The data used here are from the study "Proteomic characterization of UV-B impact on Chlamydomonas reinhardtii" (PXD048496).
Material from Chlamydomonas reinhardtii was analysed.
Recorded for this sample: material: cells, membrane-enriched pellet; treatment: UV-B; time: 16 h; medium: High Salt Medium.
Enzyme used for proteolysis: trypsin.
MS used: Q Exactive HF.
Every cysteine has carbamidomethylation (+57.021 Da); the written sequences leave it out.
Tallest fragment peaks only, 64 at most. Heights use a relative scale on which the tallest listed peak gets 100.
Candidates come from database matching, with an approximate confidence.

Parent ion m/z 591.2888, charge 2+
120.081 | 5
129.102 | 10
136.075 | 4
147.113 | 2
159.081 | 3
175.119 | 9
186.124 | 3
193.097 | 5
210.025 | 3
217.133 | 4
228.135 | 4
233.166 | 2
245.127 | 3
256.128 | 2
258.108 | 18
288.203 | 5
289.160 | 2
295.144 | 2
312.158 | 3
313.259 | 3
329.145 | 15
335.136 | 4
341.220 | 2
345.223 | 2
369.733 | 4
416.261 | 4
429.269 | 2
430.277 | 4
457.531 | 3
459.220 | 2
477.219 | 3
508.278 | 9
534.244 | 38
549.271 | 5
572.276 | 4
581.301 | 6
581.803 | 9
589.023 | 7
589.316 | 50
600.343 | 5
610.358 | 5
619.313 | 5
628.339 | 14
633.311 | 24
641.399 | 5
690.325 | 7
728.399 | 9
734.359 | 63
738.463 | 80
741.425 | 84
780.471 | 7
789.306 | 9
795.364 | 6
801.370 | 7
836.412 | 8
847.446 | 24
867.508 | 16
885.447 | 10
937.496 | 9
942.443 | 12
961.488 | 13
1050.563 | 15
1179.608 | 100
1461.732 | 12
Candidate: GYNLTVGGGMGR (99%)
Mods: none; Theoretical neutral mass: 1180.5659 Da; Precursor error: -2.4 ppm; Share of listed intensity explained: 24%; Bonds covered: 7 of 11; Protein match: Uncharacterized protein (CHLRE_08g365692v5, A0A2K3DGU2); Residues the ladder does not order: G1-Y2, G8-G11
Interpreted peaks: 734.359 [y8], 534.244 [y6], 847.446 [y9], 633.311 [y7], 961.488 [y10], 175.119 [y1], 549.271 [b5], 193.097 [a2], 136.075 [immonium Y], 335.136 [b3], 477.219 [y5]